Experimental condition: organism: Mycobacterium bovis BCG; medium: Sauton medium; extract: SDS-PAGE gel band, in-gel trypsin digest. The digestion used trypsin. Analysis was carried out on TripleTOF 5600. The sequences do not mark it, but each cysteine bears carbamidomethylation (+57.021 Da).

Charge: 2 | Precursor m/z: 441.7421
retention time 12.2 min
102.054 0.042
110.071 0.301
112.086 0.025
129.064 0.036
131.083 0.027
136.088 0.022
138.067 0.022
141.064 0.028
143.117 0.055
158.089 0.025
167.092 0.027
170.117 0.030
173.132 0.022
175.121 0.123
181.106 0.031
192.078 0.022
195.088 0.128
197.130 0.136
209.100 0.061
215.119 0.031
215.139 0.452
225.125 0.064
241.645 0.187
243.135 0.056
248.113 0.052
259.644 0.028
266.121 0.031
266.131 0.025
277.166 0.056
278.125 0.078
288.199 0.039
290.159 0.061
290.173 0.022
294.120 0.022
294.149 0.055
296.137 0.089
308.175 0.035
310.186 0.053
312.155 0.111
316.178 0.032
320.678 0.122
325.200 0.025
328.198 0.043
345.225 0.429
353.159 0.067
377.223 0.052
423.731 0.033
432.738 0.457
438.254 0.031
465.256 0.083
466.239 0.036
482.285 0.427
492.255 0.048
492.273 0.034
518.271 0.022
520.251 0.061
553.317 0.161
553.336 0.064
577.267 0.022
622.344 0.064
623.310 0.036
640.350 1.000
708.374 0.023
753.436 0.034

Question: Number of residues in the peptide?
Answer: 8 amino acid residues.

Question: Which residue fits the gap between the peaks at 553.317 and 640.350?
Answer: Observed 87.033, residue mass 87.032, matched to serine (S).

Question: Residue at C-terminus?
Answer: That is arginine (R).

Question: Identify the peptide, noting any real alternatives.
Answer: ELSAHGIR - 0.99

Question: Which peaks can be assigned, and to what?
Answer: 175.121 is y1, 288.199 is y2, 345.225 is y3, 482.285 is y4, 241.645 is y4(2+), 553.317 is y5, 277.166 is y5(2+), 640.350 is y6, 320.678 is y6(2+), 753.436 is y7, 377.223 is y7(2+), 243.135 is b2, 708.374 is b7, 328.198 is y3-NH3, 465.256 is y4-NH3, 622.344 is y6-H2O, 225.125 is b2-H2O, 312.155 is b3-H2O, 520.251 is b5-H2O, 577.267 is b6-H2O, 102.054 is a1, 215.139 is a2, 432.738 is parent-H2O(2+), 167.092 is internal HG-CO, 195.088 is internal HG, 278.125 is internal SAH-H2O, 296.137 is internal SAH, 308.175 is internal HGI, 353.159 is internal SAHG, 110.071 is imm H, 112.086 is imm R-NH3

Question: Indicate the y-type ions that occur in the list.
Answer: y1, y2, y3, y4, y5, y6 and y7.

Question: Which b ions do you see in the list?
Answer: b2 and b7.

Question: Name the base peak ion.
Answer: m/z 640.350 corresponds to y6, i.e. the last 6 residues (SAHGIR), charge 1+.

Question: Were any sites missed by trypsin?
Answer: There are none.